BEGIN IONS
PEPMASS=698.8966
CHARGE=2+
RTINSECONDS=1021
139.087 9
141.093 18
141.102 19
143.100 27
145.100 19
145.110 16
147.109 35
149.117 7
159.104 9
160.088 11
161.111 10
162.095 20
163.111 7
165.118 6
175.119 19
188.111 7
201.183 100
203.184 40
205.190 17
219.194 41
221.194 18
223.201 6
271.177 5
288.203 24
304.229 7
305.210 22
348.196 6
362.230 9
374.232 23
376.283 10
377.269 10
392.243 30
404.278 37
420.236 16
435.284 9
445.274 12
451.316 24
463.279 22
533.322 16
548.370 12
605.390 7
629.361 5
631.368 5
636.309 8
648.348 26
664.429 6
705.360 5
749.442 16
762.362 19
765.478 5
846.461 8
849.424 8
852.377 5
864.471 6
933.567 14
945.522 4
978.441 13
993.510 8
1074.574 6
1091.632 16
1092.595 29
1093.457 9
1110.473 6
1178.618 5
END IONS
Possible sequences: {"(itraq8)-VEN(deam)GSGPK(itraq8)": 0.99}
Modified residues: an iTRAQ 8-plex tag on the N-terminus, deamidation on N3 and an iTRAQ 8-plex tag on K8
Molecular formula: C46[13C]14H101N15[15N]2O20
Calculated monoisotopic mass: 1395.7819 Da
Bond coverage: 6 of 7
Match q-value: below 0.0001
Neutral mass: 1395.779 Da
Residues the ladder does not order: G4-S5
Ion assignments:
| m/z | ion |
|---|---|
| 451.316 | y1+ |
| 548.370 | y2+ |
| 605.390 | y3+ |
| 749.442 | y5+ |
| 864.471 | y6+ |
| 993.510 | y7+ |
| 404.278 | b1+ |
| 533.322 | b2+ |
| 648.348 | b3+ |
| 849.424 | b6+ |
| 846.461 | y6-H2O+ |
| 376.283 | a1+ |
| 305.210 | intact tag |

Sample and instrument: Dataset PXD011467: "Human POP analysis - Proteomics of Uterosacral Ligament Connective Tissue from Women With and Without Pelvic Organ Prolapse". The sample was prepared from Homo sapiens. For digestion, trypsin was used. Acquisition was done on Q Exactive.